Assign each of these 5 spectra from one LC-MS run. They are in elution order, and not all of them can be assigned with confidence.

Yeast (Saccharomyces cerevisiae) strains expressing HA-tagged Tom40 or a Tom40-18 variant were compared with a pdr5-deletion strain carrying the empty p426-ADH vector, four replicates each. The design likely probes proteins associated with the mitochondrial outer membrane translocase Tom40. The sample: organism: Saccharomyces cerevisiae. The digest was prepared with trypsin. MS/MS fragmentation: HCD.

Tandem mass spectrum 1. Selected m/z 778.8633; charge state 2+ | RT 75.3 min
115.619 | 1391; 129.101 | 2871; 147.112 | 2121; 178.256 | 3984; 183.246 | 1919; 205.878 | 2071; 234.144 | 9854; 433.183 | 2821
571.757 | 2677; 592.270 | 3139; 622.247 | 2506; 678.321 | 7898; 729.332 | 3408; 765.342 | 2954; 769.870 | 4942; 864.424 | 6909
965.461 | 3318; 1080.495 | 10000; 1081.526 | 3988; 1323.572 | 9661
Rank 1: RDGVLDSVTDQDSK + a sodium ion in place of a proton (+21.982 Da) (site open)
Confidence: very likely
Runners-up: none found
Annotated peaks: y1-18 (129.101) | y1 (147.112) | y2 (234.144) | b4-17 (433.183) | b6 (678.321) | b7 (765.342) | b8 (864.424) | b9 (965.461) | b10 (1080.495) | b12 (1323.572)

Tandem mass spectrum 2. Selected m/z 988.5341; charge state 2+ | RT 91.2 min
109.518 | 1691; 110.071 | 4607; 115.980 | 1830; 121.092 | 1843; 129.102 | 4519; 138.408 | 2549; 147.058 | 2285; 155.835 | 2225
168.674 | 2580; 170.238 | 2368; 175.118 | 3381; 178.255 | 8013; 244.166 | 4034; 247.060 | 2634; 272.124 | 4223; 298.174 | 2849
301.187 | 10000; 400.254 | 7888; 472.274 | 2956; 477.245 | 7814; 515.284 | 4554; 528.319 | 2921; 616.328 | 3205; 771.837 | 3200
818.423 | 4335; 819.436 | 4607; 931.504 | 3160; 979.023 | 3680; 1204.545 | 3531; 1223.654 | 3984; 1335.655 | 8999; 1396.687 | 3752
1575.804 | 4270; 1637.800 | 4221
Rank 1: KPLSTIC[+71.0371]FEGTIVDVGPK isolated at M+1
Confidence: very likely
Runners-up: none found
Annotated peaks: y1-18 (129.102) | y2 (244.166) | int. DVG (272.124) | int. PLS (298.174) | y3 (301.187) | y4 (400.254) | y5 (515.284) | p-18^2 (979.023) | y12 (1335.655) | b14 (1575.804)

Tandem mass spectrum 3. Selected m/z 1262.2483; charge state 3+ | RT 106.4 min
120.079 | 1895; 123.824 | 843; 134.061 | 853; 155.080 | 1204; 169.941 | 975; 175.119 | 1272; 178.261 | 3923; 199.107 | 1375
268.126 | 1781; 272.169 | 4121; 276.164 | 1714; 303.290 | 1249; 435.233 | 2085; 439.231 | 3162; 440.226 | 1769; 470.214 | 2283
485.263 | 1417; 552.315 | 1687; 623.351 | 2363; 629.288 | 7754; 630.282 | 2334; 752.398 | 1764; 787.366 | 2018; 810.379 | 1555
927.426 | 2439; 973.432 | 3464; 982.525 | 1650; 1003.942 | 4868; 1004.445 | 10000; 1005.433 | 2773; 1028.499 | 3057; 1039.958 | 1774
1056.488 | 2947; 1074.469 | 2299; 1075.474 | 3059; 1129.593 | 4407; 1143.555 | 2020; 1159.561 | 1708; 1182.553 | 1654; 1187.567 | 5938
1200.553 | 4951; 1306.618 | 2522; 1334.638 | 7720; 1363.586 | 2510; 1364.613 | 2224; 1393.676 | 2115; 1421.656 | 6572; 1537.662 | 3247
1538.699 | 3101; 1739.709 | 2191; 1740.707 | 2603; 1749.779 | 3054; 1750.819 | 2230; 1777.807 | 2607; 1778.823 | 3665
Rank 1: RVEEN[+0.9840]GTWTLFSPTSAPGLSDC[+71.0371]YGDEFEALYTR isolated at M+1
Confidence: very likely
Runners-up: none found
Annotated peaks: b2-17^2 (120.079) | int. PG (155.080) | y1 (175.119) | int. PT (199.107) | y2 (276.164) | y3 (439.231) | y4 (552.315) | y5 (623.351) | b5 (629.288) | y6 (752.398) | b7 (787.366) | b14^2 (810.379) | b8 (973.432) | y17^2 (1003.942) | y17^2+i (1004.445) | y8 (1028.499) | b9-18 (1056.488) | b9 (1074.469) | b9+i (1075.474) | y10-18 (1182.553) | b10 (1187.567) | y10 (1200.553) | b11 (1334.638) | a12 (1393.676) | b12 (1421.656) | y12 (1537.662) | y14 (1739.709) | y14+i (1740.707) | b16 (1777.807) | b16+i (1778.823)

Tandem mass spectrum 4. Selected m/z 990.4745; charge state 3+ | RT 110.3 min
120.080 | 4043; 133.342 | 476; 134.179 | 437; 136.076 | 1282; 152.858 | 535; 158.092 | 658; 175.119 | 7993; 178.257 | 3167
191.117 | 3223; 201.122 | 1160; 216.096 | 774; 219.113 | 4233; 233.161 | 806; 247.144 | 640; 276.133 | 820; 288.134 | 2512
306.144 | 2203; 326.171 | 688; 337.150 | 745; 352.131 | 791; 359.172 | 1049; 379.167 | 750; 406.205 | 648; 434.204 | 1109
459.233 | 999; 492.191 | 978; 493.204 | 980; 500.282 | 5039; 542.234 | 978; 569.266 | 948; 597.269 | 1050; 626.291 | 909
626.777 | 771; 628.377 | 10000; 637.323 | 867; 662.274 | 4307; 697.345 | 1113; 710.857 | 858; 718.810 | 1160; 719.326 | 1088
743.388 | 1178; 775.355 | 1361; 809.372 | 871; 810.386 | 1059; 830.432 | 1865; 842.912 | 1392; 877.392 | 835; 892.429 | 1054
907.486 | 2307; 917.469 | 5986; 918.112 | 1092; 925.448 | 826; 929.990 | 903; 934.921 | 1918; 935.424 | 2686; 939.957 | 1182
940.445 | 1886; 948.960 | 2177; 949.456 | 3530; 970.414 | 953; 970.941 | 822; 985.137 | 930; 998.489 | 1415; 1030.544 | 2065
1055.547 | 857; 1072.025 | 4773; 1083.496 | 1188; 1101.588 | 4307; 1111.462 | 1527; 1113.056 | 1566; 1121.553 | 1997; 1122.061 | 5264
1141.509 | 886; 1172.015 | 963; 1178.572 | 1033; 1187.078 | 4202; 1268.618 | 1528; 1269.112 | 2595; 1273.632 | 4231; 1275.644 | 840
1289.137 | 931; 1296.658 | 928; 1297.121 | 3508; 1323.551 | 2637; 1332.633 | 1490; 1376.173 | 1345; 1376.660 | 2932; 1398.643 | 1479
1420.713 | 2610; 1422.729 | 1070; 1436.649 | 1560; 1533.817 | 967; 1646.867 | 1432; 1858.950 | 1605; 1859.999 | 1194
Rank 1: no peptide assigned

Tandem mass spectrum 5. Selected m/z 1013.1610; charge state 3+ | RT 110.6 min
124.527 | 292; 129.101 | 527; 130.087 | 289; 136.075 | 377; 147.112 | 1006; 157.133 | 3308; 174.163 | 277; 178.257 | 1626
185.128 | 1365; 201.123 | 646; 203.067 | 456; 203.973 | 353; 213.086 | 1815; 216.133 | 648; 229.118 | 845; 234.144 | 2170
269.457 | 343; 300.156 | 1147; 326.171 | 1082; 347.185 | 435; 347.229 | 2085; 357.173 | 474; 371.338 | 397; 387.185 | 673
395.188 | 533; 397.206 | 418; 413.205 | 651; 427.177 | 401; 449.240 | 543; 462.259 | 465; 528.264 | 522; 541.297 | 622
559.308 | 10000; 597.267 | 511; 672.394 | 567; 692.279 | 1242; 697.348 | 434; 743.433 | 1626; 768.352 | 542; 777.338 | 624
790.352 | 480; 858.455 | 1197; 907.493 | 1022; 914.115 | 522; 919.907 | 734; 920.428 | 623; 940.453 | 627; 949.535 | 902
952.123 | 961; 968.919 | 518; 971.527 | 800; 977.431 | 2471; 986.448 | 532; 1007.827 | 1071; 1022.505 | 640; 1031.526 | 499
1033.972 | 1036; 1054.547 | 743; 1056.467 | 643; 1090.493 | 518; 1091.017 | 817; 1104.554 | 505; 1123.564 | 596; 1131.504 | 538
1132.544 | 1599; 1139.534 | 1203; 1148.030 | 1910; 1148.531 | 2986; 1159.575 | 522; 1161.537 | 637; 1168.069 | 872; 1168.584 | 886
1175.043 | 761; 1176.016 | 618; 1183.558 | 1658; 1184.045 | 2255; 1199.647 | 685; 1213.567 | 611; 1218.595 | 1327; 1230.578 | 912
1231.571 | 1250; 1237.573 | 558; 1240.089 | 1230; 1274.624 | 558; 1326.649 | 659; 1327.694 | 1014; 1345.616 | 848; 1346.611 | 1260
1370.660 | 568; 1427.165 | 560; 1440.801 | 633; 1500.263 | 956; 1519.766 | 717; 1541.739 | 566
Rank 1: AIDSSQTAGYHVDLTIQDLLDAIPDISK with a calcium ion in place of two protons (+37.947 Da) (unlocalised)
Confidence: very likely
Runners-up: none found
Annotated peaks: y1-18 (129.101) | y1-17 (130.087) | imm. Y (136.075) | y1 (147.112) | a2 (157.133) | b2 (185.128) | int. IS (201.123) | int. DS (203.067) | int. PD (213.086) | y2-18 (216.133) | int. ID (229.118) | y2 (234.144) | b3 (300.156) | int. IPD (326.171) | y3 (347.229) | int. IQD (357.173) | b4 (387.185) | int. DAIP (397.206) | int. PDIS (413.205) | y4 (462.259) | y5-18 (541.297) | y5 (559.308) | y6 (672.394) | b13^2 (692.279) | y7 (743.433) | b15-18^2 (790.352) | y8 (858.455) | b17^2 (919.907) | b18-17^2 (968.919) | y9 (971.527) | b18^2 (977.431) | y18^2 (1022.505) | b19^2 (1033.972) | b20^2 (1090.493) | y20-18^2 (1123.564) | b11 (1131.504) | y20^2 (1132.544) | b21-17^2 (1139.534) | b21^2 (1148.030) | b21^2+i (1148.531) | y21-17^2 (1159.575) | y21^2 (1168.069) | b22-17^2 (1175.043) | b22^2 (1183.558) | y11 (1199.647) | b12-17 (1213.567) | y22^2 (1218.595) | b12 (1230.578) | b23-17^2 (1231.571) | b23^2 (1240.089) | y12 (1327.694) | y26^2 (1427.165) | y13 (1440.801)